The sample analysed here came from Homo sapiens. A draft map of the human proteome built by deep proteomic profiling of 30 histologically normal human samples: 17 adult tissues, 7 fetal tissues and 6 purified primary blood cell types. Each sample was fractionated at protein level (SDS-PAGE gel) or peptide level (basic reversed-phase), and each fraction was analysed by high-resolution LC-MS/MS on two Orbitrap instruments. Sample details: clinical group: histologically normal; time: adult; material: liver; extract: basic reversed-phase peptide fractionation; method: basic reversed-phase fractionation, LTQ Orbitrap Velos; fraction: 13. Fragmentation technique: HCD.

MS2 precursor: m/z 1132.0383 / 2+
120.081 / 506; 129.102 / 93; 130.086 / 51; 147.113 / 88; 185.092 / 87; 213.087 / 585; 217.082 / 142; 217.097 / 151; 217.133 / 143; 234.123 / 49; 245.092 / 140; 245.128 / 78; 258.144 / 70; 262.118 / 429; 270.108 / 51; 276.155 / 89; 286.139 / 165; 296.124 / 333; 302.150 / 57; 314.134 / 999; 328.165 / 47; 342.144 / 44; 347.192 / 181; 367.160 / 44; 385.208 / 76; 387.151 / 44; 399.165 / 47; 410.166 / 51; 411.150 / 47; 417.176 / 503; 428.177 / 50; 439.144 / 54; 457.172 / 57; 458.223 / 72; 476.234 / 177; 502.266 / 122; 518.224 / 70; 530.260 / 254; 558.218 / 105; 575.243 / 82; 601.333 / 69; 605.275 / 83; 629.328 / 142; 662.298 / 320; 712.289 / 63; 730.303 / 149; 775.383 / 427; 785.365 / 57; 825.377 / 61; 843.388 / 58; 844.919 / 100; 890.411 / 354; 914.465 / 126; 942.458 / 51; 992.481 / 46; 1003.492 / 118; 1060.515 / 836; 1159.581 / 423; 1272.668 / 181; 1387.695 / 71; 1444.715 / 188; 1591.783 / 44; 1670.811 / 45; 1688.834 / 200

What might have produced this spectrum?
FNPDTPFGDIVGLDLGEEAEK (0.99)

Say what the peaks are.
  120.081 imm F
  129.102 y(1)-H2O
  130.086 y(1)-NH3
  147.113 y(1)
  185.092 internal PD-CO
  213.087 internal PD
  217.082 internal DT
  217.133 internal PF-CO
  234.123 a(2)
  245.092 b(2)-NH3
  245.128 internal PF
  258.144 y(2)-H2O
  262.118 b(2)
  276.155 y(2)
  286.139 internal GDI
  296.124 internal PDT-H2O
  302.150 internal PFG
  314.134 internal PDT
  342.144 b(3)-NH3
  347.192 y(3)
  385.208 internal GDIV
  387.151 internal GEEA
  417.176 internal PFGD
  428.177 internal NPDT
  457.172 b(4)-NH3
  458.223 y(4)-H2O
  476.234 y(4)
  530.260 internal PFGDI
  558.218 b(5)-NH3
  575.243 b(5)
  605.275 y(5)
  629.328 internal PFGDIV
  662.298 y(6)
  775.383 y(7)
  844.919 y(16)^2+
  890.411 y(8)
  992.481 y(19)-H2O^2+
  1003.492 y(9)
  1060.515 y(10)
  1159.581 y(11)
  1272.668 y(12)
  1387.695 y(13)
  1444.715 y(14)
  1591.783 y(15)
  1670.811 y(16)-H2O
  1688.834 y(16)

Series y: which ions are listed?
y1, y2, y3, y4, y5, y6, y7, y8, y9, y10, y11, y12, y13, y14, y15 and y16.

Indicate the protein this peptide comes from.
Tetratricopeptide repeat protein 36 (TTC36, A6NLP5), residues 14 to 34.

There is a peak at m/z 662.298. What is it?
m/z 662.298 represents y(6), namely the last 6 residues (GEEAEK), charge 1+.

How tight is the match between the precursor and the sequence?
The error is -3.2 ppm, given a calculated m/z of 1132.0419.